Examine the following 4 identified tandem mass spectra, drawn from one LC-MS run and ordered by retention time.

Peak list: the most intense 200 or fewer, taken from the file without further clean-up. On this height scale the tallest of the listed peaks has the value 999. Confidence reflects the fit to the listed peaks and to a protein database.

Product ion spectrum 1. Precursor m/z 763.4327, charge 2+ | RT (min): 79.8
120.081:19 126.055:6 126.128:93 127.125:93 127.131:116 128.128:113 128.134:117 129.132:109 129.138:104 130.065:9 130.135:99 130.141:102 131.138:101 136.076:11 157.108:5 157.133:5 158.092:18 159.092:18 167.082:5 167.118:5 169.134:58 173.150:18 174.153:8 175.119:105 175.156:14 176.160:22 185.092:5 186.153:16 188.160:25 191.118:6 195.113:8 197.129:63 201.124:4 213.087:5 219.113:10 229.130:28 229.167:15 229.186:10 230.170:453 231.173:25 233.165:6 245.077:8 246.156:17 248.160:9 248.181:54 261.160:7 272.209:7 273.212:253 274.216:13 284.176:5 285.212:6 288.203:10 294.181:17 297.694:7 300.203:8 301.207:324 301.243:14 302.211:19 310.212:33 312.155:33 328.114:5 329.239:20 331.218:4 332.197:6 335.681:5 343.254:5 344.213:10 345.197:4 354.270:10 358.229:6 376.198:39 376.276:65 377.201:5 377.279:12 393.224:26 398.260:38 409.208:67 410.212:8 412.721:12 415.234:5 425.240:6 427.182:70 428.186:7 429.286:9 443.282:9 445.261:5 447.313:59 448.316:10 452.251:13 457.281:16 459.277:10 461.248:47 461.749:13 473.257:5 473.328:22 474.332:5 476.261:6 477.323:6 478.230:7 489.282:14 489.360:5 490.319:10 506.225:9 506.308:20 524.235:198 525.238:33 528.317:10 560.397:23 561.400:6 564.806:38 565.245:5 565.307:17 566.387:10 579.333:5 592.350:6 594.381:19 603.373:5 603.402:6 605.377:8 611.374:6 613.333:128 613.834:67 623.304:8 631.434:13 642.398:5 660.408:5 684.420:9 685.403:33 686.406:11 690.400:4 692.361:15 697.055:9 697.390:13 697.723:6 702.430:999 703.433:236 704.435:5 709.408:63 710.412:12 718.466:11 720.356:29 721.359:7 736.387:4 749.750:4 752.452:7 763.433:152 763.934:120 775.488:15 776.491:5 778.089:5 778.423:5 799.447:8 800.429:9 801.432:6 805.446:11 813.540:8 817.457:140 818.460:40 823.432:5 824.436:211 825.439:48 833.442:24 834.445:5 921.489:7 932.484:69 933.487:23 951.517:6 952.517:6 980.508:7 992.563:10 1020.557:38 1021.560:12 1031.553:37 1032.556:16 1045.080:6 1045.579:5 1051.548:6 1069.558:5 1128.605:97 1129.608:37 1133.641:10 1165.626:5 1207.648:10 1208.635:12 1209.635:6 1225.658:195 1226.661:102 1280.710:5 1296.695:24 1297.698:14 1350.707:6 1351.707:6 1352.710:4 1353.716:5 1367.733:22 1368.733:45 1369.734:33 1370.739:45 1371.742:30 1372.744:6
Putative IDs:
1. (tmt)-APPVDDPVIFAR, probability 99%
Annotation: 120.08 -> F immonium, 126.13 -> reporter ion, 127.13 -> reporter ion, 127.13 -> reporter ion, 128.13 -> reporter ion, 128.13 -> reporter ion, 129.13 -> reporter ion, 129.14 -> reporter ion, 130.14 -> reporter ion, 130.14 -> reporter ion, 131.14 -> reporter ion, 157.11 -> y1-H2O, 158.09 -> y1-NH3, 167.12 -> PP-CO internal, 169.13 -> PV-CO internal, 175.12 -> y1, 185.09 -> DP-CO internal, 191.12 -> FA-CO internal, 195.11 -> PP internal, 197.13 -> PV internal, 213.09 -> DP internal, 219.11 -> FA internal, 229.13 -> y2-NH3, 230.17 -> whole tag, 231.17 -> whole tag isotope, 233.17 -> IF-CO internal, 246.16 -> y2, 261.16 -> IF internal, 273.21 -> a1, 274.22 -> a1 isotope, 294.18 -> PPV internal, 301.21 -> b1, 302.21 -> b1 isotope, 310.21 -> PVI internal, 312.16 -> PVD internal, 328.11 -> DDP internal, 332.20 -> IFA internal, 376.20 -> y3-NH3, 377.20 -> y3-NH3 isotope, 393.22 -> y3, 398.26 -> b2, 409.21 -> PPVD internal, 410.21 -> PPVD internal isotope, 425.24 -> DPVI internal, 427.18 -> PVDD internal, 428.19 -> PVDD internal isotope, 457.28 -> PVIF internal, 489.28 -> y4-NH3, 506.31 -> y4, 524.24 -> PPVDD internal, 525.24 -> PPVDD internal isotope, 528.32 -> PVIFA internal, 564.81 -> y10(2+), 565.31 -> y10(2+) isotope, 566.39 -> a4, 594.38 -> b4, 605.38 -> y5, 613.33 -> y11(2+), 613.83 -> y11(2+) isotope, 623.30 -> PVDDPV internal, 685.40 -> y6-NH3, 686.41 -> y6-NH3 isotope, 702.43 -> y6, 703.43 -> y6 isotope, 704.44 -> y6 2nd isotope, 709.41 -> b5, 710.41 -> b5 isotope, 763.43 -> prec(2+), 763.93 -> prec(2+) isotope, 799.45 -> y7-H2O, 800.43 -> y7-NH3, 801.43 -> y7-NH3 isotope, 817.46 -> y7, 818.46 -> y7 isotope, 824.44 -> b6, 825.44 -> b6 isotope, 921.49 -> b7, 932.48 -> y8, 933.49 -> y8 isotope, 992.56 -> a8, 1020.56 -> b8, 1021.56 -> b8 isotope, 1031.55 -> y9, 1032.56 -> y9 isotope, 1128.61 -> y10, 1129.61 -> y10 isotope, 1133.64 -> b9, 1207.65 -> y11-H2O, 1208.64 -> y11-NH3, 1209.64 -> y11-NH3 isotope, 1225.66 -> y11, 1226.66 -> y11 isotope, 1280.71 -> b10

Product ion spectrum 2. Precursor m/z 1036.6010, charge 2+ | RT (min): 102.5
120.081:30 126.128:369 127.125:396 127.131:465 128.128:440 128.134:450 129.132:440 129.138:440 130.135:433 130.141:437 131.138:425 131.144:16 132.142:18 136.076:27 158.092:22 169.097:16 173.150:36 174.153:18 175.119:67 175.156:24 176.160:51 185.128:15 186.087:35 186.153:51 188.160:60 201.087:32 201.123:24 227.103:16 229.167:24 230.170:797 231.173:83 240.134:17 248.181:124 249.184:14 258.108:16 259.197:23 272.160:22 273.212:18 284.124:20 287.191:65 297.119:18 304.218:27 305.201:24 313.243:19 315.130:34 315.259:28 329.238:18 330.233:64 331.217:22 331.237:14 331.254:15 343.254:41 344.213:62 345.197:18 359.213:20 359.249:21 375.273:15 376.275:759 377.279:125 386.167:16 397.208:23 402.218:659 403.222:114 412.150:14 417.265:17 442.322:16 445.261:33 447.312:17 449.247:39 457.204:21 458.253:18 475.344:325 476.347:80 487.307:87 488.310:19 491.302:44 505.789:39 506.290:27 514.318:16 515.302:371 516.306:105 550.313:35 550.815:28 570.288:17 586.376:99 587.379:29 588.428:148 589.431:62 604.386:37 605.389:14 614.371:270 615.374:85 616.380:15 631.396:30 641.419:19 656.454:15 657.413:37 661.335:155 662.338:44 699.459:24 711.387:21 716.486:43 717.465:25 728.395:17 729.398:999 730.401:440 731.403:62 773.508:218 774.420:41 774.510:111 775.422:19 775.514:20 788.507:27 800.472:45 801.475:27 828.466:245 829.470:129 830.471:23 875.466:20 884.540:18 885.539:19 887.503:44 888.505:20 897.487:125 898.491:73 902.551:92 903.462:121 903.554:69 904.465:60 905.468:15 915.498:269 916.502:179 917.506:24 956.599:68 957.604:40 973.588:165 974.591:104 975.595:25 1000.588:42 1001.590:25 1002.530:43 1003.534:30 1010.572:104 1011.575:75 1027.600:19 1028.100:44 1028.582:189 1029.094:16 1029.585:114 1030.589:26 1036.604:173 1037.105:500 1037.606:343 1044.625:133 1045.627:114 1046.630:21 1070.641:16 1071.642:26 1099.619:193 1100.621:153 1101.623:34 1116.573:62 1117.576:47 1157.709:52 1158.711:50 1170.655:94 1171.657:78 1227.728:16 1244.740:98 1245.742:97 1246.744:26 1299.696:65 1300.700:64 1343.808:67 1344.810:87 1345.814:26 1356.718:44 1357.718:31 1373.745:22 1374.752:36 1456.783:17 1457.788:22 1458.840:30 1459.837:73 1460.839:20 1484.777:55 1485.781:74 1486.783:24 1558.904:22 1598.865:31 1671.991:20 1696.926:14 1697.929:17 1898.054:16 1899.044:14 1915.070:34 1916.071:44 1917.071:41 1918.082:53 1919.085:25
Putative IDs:
1. (tmt)-GDLVDVSLAAEGQIVK(tmt), probability 99%
Annotation: 126.13 -> reporter ion, 127.13 -> reporter ion, 127.13 -> reporter ion, 128.13 -> reporter ion, 128.13 -> reporter ion, 129.13 -> reporter ion, 129.14 -> reporter ion, 130.14 -> reporter ion, 130.14 -> reporter ion, 131.14 -> reporter ion, 131.14 -> reporter ion, 132.14 -> reporter ion isotope, 158.09 -> GQ-CO internal, 185.13 -> LA internal, 186.09 -> GQ internal, 201.09 -> AE internal, 201.12 -> SL internal, 230.17 -> whole tag, 231.17 -> whole tag isotope, 258.11 -> AEG internal, 259.20 -> a1, 272.16 -> SLA internal, 287.19 -> b1, 297.12 -> EGQ-H2O internal, 315.13 -> EGQ internal, 359.25 -> y1-NH3, 376.28 -> y1, 377.28 -> y1 isotope, 386.17 -> AEGQ internal, 402.22 -> b2, 403.22 -> b2 isotope, 475.34 -> y2, 476.35 -> y2 isotope, 487.31 -> a3, 488.31 -> a3 isotope, 515.30 -> b3, 516.31 -> b3 isotope, 586.38 -> a4, 587.38 -> a4 isotope, 588.43 -> y3, 589.43 -> y3 isotope, 614.37 -> b4, 615.37 -> b4 isotope, 616.38 -> b4 2nd isotope, 699.46 -> y4-NH3, 711.39 -> b5-H2O, 716.49 -> y4, 729.40 -> b5, 730.40 -> b5 isotope, 731.40 -> b5 2nd isotope, 773.51 -> y5, 774.51 -> y5 isotope, 775.51 -> y5 2nd isotope, 800.47 -> a6, 801.48 -> a6 isotope, 828.47 -> b6, 829.47 -> b6 isotope, 830.47 -> b6 2nd isotope, 884.54 -> y6-H2O, 885.54 -> y6-H2O isotope, 887.50 -> a7, 888.51 -> a7 isotope, 897.49 -> b7-H2O, 898.49 -> b7-H2O isotope, 902.55 -> y6, 903.55 -> y6 isotope, 915.50 -> b7, 916.50 -> b7 isotope, 917.51 -> b7 2nd isotope, 973.59 -> y7, 974.59 -> y7 isotope, 975.60 -> y7 2nd isotope, 1000.59 -> a8, 1001.59 -> a8 isotope, 1010.57 -> b8-H2O, 1011.58 -> b8-H2O isotope, 1027.60 -> prec-H2O(2+), 1028.10 -> prec-H2O(2+) isotope, 1028.58 -> b8, 1029.59 -> b8 isotope, 1030.59 -> b8 2nd isotope, 1036.60 -> prec(2+), 1044.63 -> y8, 1045.63 -> y8 isotope, 1046.63 -> y8 2nd isotope, 1099.62 -> b9, 1100.62 -> b9 isotope, 1101.62 -> b9 2nd isotope, 1157.71 -> y9, 1158.71 -> y9 isotope, 1170.66 -> b10, 1171.66 -> b10 isotope, 1244.74 -> y10, 1245.74 -> y10 isotope, 1246.74 -> y10 2nd isotope, 1299.70 -> b11, 1300.70 -> b11 isotope, 1343.81 -> y11, 1344.81 -> y11 isotope, 1345.81 -> y11 2nd isotope, 1356.72 -> b12, 1357.72 -> b12 isotope, 1456.78 -> a13, 1457.79 -> a13 isotope, 1458.84 -> y12, 1484.78 -> b13, 1485.78 -> b13 isotope, 1486.78 -> b13 2nd isotope, 1696.93 -> b15, 1697.93 -> b15 isotope

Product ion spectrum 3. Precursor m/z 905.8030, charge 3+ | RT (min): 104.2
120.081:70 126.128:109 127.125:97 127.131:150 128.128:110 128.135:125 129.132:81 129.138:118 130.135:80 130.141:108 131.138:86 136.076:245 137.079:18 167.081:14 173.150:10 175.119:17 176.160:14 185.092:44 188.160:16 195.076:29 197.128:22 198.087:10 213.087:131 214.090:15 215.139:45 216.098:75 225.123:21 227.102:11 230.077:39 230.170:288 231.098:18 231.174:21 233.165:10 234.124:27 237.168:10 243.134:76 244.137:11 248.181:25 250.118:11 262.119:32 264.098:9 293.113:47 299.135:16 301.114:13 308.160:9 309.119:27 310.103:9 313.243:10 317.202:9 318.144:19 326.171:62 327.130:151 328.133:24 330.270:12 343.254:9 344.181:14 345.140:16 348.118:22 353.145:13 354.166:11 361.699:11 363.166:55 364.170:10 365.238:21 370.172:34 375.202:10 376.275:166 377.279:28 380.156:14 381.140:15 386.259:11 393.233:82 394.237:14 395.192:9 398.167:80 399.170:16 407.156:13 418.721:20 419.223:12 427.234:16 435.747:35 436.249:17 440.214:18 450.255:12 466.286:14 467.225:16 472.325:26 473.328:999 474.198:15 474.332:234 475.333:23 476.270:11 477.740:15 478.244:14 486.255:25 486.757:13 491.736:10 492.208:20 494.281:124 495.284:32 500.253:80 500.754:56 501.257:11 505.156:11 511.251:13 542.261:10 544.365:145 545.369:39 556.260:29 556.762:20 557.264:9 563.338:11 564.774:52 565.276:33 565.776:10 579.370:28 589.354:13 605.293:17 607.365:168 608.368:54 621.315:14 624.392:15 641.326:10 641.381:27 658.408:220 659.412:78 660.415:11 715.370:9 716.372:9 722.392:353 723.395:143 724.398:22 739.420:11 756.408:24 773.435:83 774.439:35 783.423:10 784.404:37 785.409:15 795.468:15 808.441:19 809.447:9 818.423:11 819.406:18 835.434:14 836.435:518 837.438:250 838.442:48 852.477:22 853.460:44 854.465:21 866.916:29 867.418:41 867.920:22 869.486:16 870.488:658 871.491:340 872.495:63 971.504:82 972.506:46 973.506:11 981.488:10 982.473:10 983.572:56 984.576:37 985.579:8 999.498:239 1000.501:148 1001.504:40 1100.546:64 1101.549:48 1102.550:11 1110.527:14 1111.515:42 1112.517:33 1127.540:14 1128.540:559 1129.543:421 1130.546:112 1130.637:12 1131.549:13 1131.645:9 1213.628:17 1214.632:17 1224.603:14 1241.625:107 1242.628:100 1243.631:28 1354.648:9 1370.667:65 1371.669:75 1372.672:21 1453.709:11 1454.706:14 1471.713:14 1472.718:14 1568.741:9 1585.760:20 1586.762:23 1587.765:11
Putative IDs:
1. (tmt)-YTIDNYELETNFLPDNAPK(tmt), probability 99%
Annotation: 120.08 -> F immonium, 126.13 -> reporter ion, 127.13 -> reporter ion, 127.13 -> reporter ion, 128.13 -> reporter ion, 128.14 -> reporter ion, 129.13 -> reporter ion, 129.14 -> reporter ion, 130.14 -> reporter ion, 130.14 -> reporter ion, 131.14 -> reporter ion, 136.08 -> Y immonium, 137.08 -> Y immonium isotope, 185.09 -> PD-CO internal, 197.13 -> TI-H2O internal, 198.09 -> TN-H2O internal, 213.09 -> PD internal, 214.09 -> PD internal isotope, 215.14 -> TI internal, 216.10 -> TN internal, 225.12 -> EL-H2O internal, 230.08 -> DN internal, 230.17 -> whole tag, 231.10 -> ET internal, 231.17 -> whole tag isotope, 234.12 -> NF-CO internal, 237.17 -> y2(2+), 243.13 -> EL internal, 244.14 -> EL internal isotope, 262.12 -> NF internal, 293.11 -> YE internal, 301.11 -> DNA internal, 326.17 -> LPD internal, 327.13 -> PDN internal, 328.13 -> PDN internal isotope, 344.18 -> LET internal, 345.14 -> ETN internal, 363.17 -> TNF internal, 364.17 -> TNF internal isotope, 365.24 -> a1, 375.20 -> NFL internal, 376.28 -> y1, 377.28 -> y1 isotope, 393.23 -> b1, 394.24 -> b1 isotope, 398.17 -> PDNA internal, 399.17 -> PDNA internal isotope, 407.16 -> NYE internal, 427.23 -> y6-NH3(2+), 435.75 -> y6(2+), 436.25 -> y6(2+) isotope, 440.21 -> LPDN internal, 466.29 -> a2, 473.33 -> y2, 474.33 -> y2 isotope, 475.33 -> y2 2nd isotope, 476.27 -> b2-H2O, 492.21 -> ETNF internal, 494.28 -> b2, 495.28 -> b2 isotope, 544.37 -> y3, 545.37 -> y3 isotope, 579.37 -> a3, 589.35 -> b3-H2O, 607.37 -> b3, 608.37 -> b3 isotope, 641.38 -> y4-NH3, 658.41 -> y4, 659.41 -> y4 isotope, 660.42 -> y4 2nd isotope, 722.39 -> b4, 723.40 -> b4 isotope, 724.40 -> b4 2nd isotope, 756.41 -> y5-NH3, 773.44 -> y5, 774.44 -> y5 isotope, 808.44 -> a5, 809.45 -> a5 isotope, 818.42 -> b5-H2O, 819.41 -> b5-NH3, 836.44 -> b5, 837.44 -> b5 isotope, 838.44 -> b5 2nd isotope, 852.48 -> y6-H2O, 853.46 -> y6-NH3, 854.47 -> y6-NH3 isotope, 870.49 -> y6, 871.49 -> y6 isotope, 872.50 -> y6 2nd isotope, 971.50 -> a6, 972.51 -> a6 isotope, 973.51 -> a6 2nd isotope, 981.49 -> b6-H2O, 982.47 -> b6-NH3, 983.57 -> y7, 984.58 -> y7 isotope, 985.58 -> y7 2nd isotope, 999.50 -> b6, 1000.50 -> b6 isotope, 1001.50 -> b6 2nd isotope, 1100.55 -> a7, 1101.55 -> a7 isotope, 1102.55 -> a7 2nd isotope, 1110.53 -> b7-H2O, 1111.52 -> b7-NH3, 1112.52 -> b7-NH3 isotope, 1128.54 -> b7, 1129.54 -> b7 isotope, 1130.55 -> b7 2nd isotope, 1130.64 -> y8, 1131.55 -> b7 3rd isotope, 1131.65 -> y8 isotope, 1213.63 -> a8, 1214.63 -> a8 isotope, 1224.60 -> b8-NH3, 1241.63 -> b8, 1242.63 -> b8 isotope, 1243.63 -> b8 2nd isotope, 1370.67 -> b9, 1371.67 -> b9 isotope, 1372.67 -> b9 2nd isotope, 1453.71 -> b10-H2O, 1454.71 -> b10-H2O isotope, 1471.71 -> b10, 1472.72 -> b10 isotope, 1568.74 -> b11-NH3, 1585.76 -> b11, 1586.76 -> b11 isotope, 1587.77 -> b11 2nd isotope

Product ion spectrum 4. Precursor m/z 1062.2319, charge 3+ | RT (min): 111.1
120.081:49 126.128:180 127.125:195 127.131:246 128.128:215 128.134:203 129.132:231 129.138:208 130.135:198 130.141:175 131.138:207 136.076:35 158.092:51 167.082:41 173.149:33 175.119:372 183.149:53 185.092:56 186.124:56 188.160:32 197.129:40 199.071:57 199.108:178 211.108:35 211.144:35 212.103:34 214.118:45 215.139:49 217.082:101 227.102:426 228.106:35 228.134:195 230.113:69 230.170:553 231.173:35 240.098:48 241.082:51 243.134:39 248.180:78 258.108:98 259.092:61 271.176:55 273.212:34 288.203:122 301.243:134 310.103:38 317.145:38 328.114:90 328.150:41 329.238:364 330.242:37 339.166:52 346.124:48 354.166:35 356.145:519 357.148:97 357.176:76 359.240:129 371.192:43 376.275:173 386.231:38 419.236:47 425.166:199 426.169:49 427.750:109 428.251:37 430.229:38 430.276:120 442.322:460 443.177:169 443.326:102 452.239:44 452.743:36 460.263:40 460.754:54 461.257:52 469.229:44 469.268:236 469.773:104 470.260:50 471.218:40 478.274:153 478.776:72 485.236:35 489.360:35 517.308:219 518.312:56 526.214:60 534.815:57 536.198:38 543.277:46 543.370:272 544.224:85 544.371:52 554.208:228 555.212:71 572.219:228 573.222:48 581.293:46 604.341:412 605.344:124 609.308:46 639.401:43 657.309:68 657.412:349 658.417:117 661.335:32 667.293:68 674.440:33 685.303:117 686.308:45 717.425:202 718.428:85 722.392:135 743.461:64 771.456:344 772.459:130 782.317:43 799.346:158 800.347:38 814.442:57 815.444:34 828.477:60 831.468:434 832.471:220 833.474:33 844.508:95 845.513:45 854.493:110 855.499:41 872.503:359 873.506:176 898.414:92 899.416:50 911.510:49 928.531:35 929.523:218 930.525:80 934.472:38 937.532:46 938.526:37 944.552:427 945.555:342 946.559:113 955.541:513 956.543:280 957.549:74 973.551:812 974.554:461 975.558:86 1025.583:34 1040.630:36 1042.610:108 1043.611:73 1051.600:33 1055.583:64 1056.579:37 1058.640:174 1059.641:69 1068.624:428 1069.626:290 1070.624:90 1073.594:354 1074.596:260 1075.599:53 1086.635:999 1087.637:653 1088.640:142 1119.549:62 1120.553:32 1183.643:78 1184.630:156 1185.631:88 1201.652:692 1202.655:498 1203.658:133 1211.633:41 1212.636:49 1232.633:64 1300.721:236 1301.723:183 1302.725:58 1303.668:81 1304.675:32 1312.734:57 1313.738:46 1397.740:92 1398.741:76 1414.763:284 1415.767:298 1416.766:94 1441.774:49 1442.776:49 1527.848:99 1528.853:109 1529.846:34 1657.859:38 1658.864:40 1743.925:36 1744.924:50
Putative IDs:
1. (tmt)-VITNNTTLPEESELNVQELNLSSAALR, probability 99%
Annotation: 126.13 -> reporter ion, 127.13 -> reporter ion, 127.13 -> reporter ion, 128.13 -> reporter ion, 128.13 -> reporter ion, 129.13 -> reporter ion, 129.14 -> reporter ion, 130.14 -> reporter ion, 130.14 -> reporter ion, 131.14 -> reporter ion, 158.09 -> y1-NH3, 175.12 -> y1, 183.15 -> LP-CO internal, 186.12 -> NV-CO internal, 197.13 -> IT-H2O internal, 199.07 -> ES-H2O internal, 199.11 -> PE-CO internal, 211.14 -> LP internal, 212.10 -> SAA-H2O internal, 214.12 -> NV internal, 215.14 -> IT internal, 217.08 -> ES internal, 227.10 -> PE internal, 228.11 -> PE internal isotope, 228.13 -> LN internal, 230.11 -> SAA internal, 230.17 -> whole tag, 231.17 -> whole tag isotope, 240.10 -> QE-H2O internal, 241.08 -> EE-H2O internal, 243.13 -> EL internal, 258.11 -> QE internal, 259.09 -> EE internal, 271.18 -> y2-NH3, 288.20 -> y2, 301.24 -> a1, 317.15 -> NTT internal, 328.11 -> EES-H2O internal, 329.24 -> b1, 330.24 -> b1 isotope, 339.17 -> ELN-H2O internal, 346.12 -> EES internal, 356.15 -> PEE internal, 357.15 -> PEE internal isotope, 357.18 -> ELN internal, 359.24 -> y3, 371.19 -> QEL internal, 428.25 -> LNLS internal, 430.23 -> NTTL internal, 430.28 -> y4, 442.32 -> b2, 443.18 -> PEES internal, 443.33 -> b2 isotope, 469.23 -> LPEE internal, 470.26 -> VQEL internal, 471.22 -> NVQE internal, 485.24 -> QELN internal, 517.31 -> y5, 518.31 -> y5 isotope, 543.37 -> b3, 544.37 -> b3 isotope, 572.22 -> PEESE internal, 573.22 -> PEESE internal isotope, 604.34 -> y6, 605.34 -> y6 isotope, 639.40 -> b4-H2O, 657.41 -> b4, 658.42 -> b4 isotope, 685.30 -> PEESEL internal, 686.31 -> PEESEL internal isotope, 717.43 -> y7, 718.43 -> y7 isotope, 743.46 -> a5, 771.46 -> b5, 772.46 -> b5 isotope, 814.44 -> y8-NH3, 815.44 -> y8-NH3 isotope, 831.47 -> y8, 832.47 -> y8 isotope, 833.47 -> y8 2nd isotope, 844.51 -> a6, 845.51 -> a6 isotope, 854.49 -> b6-H2O, 855.50 -> b6-H2O isotope, 872.50 -> b6, 873.51 -> b6 isotope, 944.55 -> y9, 945.56 -> a7, 946.56 -> a7 isotope, 955.54 -> b7-H2O, 956.54 -> b7-H2O isotope, 957.55 -> b7-H2O 2nd isotope, 973.55 -> b7, 974.55 -> b7 isotope, 975.56 -> b7 2nd isotope, 1055.58 -> y10-H2O, 1056.58 -> y10-H2O isotope, 1058.64 -> a8, 1059.64 -> a8 isotope, 1068.62 -> b8-H2O, 1069.63 -> b8-H2O isotope, 1070.62 -> b8-H2O 2nd isotope, 1073.59 -> y10, 1074.60 -> y10 isotope, 1075.60 -> y10 2nd isotope, 1086.64 -> b8, 1087.64 -> b8 isotope, 1088.64 -> b8 2nd isotope, 1183.64 -> y11-H2O, 1184.63 -> y11-NH3, 1185.63 -> y11-NH3 isotope, 1201.65 -> y11, 1202.66 -> y11 isotope, 1203.66 -> y11 2nd isotope, 1300.72 -> y12, 1301.72 -> y12 isotope, 1302.73 -> y12 2nd isotope, 1312.73 -> b10, 1313.74 -> b10 isotope, 1397.74 -> y13-NH3, 1398.74 -> y13-NH3 isotope, 1414.76 -> y13, 1415.77 -> y13 isotope, 1416.77 -> y13 2nd isotope, 1441.77 -> b11, 1442.78 -> b11 isotope, 1527.85 -> y14, 1528.85 -> y14 isotope, 1529.85 -> y14 2nd isotope, 1657.86 -> b13, 1658.86 -> b13 isotope, 1743.93 -> y16, 1744.92 -> y16 isotope

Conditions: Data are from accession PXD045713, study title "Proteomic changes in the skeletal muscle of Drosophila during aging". Organism(s): Drosophila melanogaster. Proteolysis was carried out with trypsin. Fragmentation was carried out by HCD, with Orbitrap Fusion as the instrument.